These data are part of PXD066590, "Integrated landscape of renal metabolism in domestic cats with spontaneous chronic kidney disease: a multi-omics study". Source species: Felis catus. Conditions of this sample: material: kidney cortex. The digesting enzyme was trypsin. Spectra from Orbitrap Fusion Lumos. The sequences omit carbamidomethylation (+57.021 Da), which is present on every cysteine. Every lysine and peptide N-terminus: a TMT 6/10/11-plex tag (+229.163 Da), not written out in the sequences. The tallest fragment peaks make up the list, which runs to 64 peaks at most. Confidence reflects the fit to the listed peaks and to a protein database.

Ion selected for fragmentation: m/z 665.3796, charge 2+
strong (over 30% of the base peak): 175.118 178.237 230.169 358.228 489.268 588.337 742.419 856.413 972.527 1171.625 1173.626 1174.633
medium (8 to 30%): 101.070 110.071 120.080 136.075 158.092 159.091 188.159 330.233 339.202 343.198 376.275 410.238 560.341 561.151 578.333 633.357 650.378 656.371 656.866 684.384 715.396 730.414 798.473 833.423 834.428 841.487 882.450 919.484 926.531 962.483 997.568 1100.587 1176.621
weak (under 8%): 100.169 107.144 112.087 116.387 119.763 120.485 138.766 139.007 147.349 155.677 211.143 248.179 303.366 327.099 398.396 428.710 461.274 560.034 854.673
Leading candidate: QMVPLQASAR, 99%
Theoretical neutral mass: 1328.7437 Da
Share of listed intensity explained: 51%
Assigned peaks:
  101.070 immonium Q
  112.087 immonium R-NH3
  158.092 y1-NH3
  175.118 y1
  211.143 int(PL)
  230.169 whole tag
  330.233 a1
  339.202 int(PLQ)
  358.228 b1
  410.238 int(PLQA)
  461.274 a2
  489.268 b2
  560.341 a3
  588.337 b3
  656.371 precursor-H2O 2+
  656.866 precursor-NH3 2+
  742.419 y7
  798.473 b5
  841.487 y8
  926.531 b6
  972.527 y9
  997.568 b7